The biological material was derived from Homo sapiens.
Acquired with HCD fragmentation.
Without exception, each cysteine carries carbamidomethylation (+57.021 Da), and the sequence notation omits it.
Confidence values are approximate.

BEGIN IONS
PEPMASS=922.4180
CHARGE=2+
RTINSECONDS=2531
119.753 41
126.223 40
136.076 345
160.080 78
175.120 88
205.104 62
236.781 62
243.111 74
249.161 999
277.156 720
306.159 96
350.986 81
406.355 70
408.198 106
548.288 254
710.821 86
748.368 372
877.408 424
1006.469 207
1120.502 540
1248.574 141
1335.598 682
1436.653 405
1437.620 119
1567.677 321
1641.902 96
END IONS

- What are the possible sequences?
  #1 YIMTSQNEEAEELMR, almost certain

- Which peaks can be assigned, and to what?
  Imm-Y at 136.08, y(1) at 175.12, internal-QN at 243.11, a(2) at 249.16, b(2) at 277.16, y(2) at 306.16, b(3) at 408.20, y(4) at 548.29, y(6) at 748.37, y(7) at 877.41, y(8) at 1006.47, y(9) at 1120.50, y(10) at 1248.57, y(11) at 1335.60, y(12) at 1436.65, y(13) at 1567.68

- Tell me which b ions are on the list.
  b2 and b3.